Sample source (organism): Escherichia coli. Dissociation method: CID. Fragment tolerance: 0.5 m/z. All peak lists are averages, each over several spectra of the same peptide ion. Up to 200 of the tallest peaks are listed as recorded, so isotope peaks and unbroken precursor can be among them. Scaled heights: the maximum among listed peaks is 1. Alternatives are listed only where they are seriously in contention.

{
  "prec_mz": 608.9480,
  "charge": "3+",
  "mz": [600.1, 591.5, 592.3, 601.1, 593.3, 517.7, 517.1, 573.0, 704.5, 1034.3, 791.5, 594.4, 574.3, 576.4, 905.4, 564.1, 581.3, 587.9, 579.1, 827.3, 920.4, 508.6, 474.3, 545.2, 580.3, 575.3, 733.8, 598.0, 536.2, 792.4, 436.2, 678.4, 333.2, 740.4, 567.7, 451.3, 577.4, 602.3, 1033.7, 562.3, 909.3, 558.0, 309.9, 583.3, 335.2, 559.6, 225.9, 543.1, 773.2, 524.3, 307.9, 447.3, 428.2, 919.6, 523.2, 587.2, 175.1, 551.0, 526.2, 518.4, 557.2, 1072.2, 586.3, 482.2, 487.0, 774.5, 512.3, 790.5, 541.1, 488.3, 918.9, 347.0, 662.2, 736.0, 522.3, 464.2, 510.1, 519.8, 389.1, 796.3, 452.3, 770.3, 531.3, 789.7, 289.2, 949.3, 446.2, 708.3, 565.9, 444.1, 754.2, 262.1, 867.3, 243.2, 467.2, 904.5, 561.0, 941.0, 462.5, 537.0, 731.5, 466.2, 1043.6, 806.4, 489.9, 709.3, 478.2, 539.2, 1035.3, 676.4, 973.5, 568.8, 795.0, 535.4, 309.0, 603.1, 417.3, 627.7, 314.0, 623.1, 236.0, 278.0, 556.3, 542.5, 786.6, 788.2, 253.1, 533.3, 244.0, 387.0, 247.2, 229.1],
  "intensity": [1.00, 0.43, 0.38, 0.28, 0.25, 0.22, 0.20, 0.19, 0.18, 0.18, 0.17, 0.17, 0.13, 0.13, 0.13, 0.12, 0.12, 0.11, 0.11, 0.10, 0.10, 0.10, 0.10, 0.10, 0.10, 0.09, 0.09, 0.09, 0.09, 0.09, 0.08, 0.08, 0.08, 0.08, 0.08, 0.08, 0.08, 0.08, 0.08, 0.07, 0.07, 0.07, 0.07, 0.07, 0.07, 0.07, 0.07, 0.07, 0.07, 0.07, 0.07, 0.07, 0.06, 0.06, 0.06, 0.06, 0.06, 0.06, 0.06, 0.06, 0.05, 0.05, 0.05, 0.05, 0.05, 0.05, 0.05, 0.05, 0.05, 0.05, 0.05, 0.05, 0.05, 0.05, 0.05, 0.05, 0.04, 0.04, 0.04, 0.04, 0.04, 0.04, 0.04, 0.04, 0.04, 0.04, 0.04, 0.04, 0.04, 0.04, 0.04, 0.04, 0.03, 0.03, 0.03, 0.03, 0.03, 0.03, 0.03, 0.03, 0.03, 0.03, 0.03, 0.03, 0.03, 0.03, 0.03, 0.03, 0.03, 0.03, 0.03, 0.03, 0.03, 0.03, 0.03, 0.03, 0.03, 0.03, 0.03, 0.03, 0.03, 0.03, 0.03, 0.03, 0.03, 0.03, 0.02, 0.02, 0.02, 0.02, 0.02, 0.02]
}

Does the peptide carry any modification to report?
Yes: oxidation on M12.

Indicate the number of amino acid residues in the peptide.
17 residues in total.

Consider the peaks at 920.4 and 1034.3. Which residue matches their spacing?
The spacing comes out at 113.9. That corresponds to asparagine (N), residue mass 114.0.

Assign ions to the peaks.
* 517.7 = y9^2+
* 1034.3 = y9
* 791.5 = b8
* 574.3 = y10^2+
* 905.4 = b9
* 827.3 = y15^2+
* 920.4 = y8
* 733.8 = b14^2+
* 536.2 = b5
* 792.4 = b8 isotope
* 678.4 = b7
* 335.2 = b3
* 175.1 = y1
* 1035.3 = y9 isotope

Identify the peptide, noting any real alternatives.
NGYNSAALNGDM[+15.9949]NQALR
Posterior probability: 99%

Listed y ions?
y1, y8, y9, y10 and y15.

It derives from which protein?
ATP-dependent RNA helicase DeaD (deaD, P0A9P6), residues 268 to 284.

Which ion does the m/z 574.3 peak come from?
m/z 574.3 is identified as y10^2+, representing the last 10 residues (LNGDMNQALR), charge 2+.